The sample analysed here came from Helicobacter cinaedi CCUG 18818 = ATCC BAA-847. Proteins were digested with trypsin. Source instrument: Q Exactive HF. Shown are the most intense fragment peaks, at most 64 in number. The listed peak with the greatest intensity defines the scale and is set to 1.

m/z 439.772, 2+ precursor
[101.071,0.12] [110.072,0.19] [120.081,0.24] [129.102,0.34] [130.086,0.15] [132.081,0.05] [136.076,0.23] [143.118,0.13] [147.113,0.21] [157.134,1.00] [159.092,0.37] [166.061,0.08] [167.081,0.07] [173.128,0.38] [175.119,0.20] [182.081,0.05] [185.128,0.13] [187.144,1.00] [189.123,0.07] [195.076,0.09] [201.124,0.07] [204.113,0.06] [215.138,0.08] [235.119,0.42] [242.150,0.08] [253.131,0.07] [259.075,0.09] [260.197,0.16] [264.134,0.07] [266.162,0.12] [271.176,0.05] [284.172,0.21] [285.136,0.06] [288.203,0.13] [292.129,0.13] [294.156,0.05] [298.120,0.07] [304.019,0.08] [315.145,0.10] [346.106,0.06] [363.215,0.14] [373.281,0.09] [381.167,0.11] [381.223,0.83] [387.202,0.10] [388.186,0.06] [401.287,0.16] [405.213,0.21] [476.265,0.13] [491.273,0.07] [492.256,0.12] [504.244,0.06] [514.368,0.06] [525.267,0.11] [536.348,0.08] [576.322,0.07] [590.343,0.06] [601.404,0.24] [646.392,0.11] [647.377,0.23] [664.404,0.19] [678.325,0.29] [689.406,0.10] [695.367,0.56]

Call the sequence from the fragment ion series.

The 2+ precursor ion, m/z 439.772, has neutral mass 877.529 Da.

y ladder as read from the C-terminus, with water plus a proton (19.018) as the base:
y1 147.113: +128.095 = K
y2 260.197: +113.084 = L/I
y3 373.281: +113.084 = L/I
y4 536.348: +163.067 = Y
y5 664.404: +128.056 = Q
Step from the final y ion to the whole peptide (MH+): 214.13 = a gap that could be L/I + T

Sequence with mass gaps: [214.13 Da]QYLLK. Leu and Ile weigh the same, so both are written L.

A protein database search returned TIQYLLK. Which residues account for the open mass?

The gap of 214.13 is TI, calculated 214.132.
Peptide mass: 877.527 Da (calculated).

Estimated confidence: 99%
Annotated peaks:
187.144: a2
129.102: y1-H2O
136.076: immonium Y
647.377: y5-NH3
405.213: IQY internal
147.113: y1
664.404: y5
260.197: y2
130.086: y1-NH3
101.071: immonium Q
373.281: y3
215.138: b2
536.348: y4